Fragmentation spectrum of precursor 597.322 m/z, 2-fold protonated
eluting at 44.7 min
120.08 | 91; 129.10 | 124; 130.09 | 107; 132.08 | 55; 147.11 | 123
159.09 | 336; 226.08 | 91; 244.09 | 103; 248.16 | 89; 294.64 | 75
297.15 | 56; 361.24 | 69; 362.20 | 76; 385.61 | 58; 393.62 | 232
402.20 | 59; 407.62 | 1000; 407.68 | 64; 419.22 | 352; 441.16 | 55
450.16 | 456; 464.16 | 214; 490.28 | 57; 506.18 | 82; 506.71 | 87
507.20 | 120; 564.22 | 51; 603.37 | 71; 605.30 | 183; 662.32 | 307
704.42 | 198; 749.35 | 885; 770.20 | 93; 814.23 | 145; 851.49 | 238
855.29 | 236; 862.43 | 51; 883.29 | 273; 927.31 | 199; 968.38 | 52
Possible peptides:
  ENVFTIETLK | 0.99
Modifications: none | Theoretical neutral mass: 1192.6340 Da | Share of listed intensity explained: 18% | Bonds covered: 7 of 9 | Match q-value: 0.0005 | Protein: ENTH domain-containing protein (epn-1, Q9BI71) | Position in protein: 98-107 | Taxon: Caenorhabditis elegans
Ion assignments:
- y1, 147.11
- y3, 361.24
- y4, 490.28
- y5, 603.37
- y6, 704.42
- y7, 851.49
- b2, 244.09
- y1-H2O, 129.10
- y1-NH3, 130.09
- b2-H2O, 226.08
- immonium F, 120.08

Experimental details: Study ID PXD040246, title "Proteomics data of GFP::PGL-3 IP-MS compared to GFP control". organism=Caenorhabditis elegans. Experimental condition: material: embryos; treatment: heat stress (26 °C); extract: GFP-Trap immunoprecipitation. Digestion: trypsin. Acquisition: HCD on Orbitrap Exploris 480.